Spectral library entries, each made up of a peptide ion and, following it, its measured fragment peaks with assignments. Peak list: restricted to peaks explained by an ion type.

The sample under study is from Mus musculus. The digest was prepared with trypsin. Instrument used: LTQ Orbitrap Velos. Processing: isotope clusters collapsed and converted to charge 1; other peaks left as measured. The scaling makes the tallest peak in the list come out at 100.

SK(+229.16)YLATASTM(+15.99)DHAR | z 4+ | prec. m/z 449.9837
136.08=80.97% <imm. Y>
175.12=7.61% <y1>
230.17=9.45% <intact tag>
246.16=4.07% <y2>
373.67=4.90% <y6++>
383.22=7.86% <y3>
445.30=91.27% <b2>
498.24=6.95% <y4>
580.37=10.48% <a3>
586.29=4.87% <y11-H2O++>
608.36=100.00% <b3>
645.28=7.15% <y5>
682.33=3.76% <y6-CH4SO>
721.45=7.11% <b4>
746.33=13.27% <y6>
769.36=7.27% <y7-CH4SO>
833.36=44.74% <y7>
840.40=6.38% <y8-CH4SO>
904.40=32.44% <y8>
987.43=5.64% <y9-H2O>
1005.44=23.52% <y9>
1012.48=4.85% <y10-CH4SO>
1058.47=14.54% <y10-H2O>
1076.48=31.20% <y10>
Probability: 0.99

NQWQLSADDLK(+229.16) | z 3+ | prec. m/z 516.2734
159.08=7.42% <internal-SA>
159.09=8.33% <imm. W>
201.12=8.20% <internal-LS>
226.08=5.30% <b2-NH3>
230.17=6.69% <intact tag>
243.11=29.37% <b2>
315.15=10.28% <internal-QW>
376.28=100.00% <y1>
429.19=13.00% <b3>
489.36=45.85% <y2>
557.25=13.62% <b4>
604.39=22.12% <y3>
719.42=17.98% <y4>
Probability: 0.99

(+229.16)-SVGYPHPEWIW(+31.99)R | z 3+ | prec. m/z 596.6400
110.07=12.59% <imm. H>
112.09=1.10% <imm. R-NH3>
136.08=21.29% <imm. Y>
175.12=4.32% <y1>
199.11=5.17% <internal-PE-CO>
207.12=8.71% <internal-PH-CO>
227.10=7.78% <internal-PE>
230.17=1.90% <intact tag>
235.12=7.03% <internal-PH>
317.20=2.08% <b1>
376.16=6.11% <y2-NH3>
393.19=1.36% <y2>
413.18=3.15% <internal-PEW>
416.27=1.30% <b2>
473.29=28.52% <b3>
506.27=4.26% <y3>
528.26=1.13% <y7++>
608.36=11.78% <a4>
636.36=88.92% <b4>
641.83=1.45% <b9++>
675.32=1.29% <y4-NH3>
692.35=22.13% <y4>
733.41=5.44% <b5>
821.40=16.42% <y5>
842.47=11.69% <a6>
870.47=17.52% <b6>
901.43=2.02% <y6-NH3>
918.45=100.00% <y6>
1055.51=4.32% <y7>
1152.55=2.54% <y8>
1787.90=17.31% <p>
Probability: 0.90

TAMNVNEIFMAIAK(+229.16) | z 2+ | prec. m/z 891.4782
104.05=51.22% <imm. M>
145.10=25.17% <a2>
173.09=56.35% <b2>
175.09=8.00% <internal-AM-CO>
186.12=20.19% <internal-NV-CO>
203.08=8.52% <internal-AM>
214.12=15.84% <internal-NV>
216.10=6.55% <internal-NE-CO>
218.10=10.08% <internal-MN-CO>
230.17=54.59% <intact tag>
244.09=27.39% <internal-NE>
246.09=50.05% <internal-MN>
279.12=9.50% <internal-FM>
304.14=16.10% <b3>
357.18=12.36% <internal-NEI>
376.28=66.36% <y1>
418.17=21.01% <b4>
447.31=100.00% <y2>
517.25=14.89% <b5>
560.40=47.53% <y3>
631.44=60.30% <y4>
762.48=40.43% <y5>
909.55=81.01% <y6>
1022.63=16.74% <y7>
1265.71=14.88% <y9>
Probability: 0.99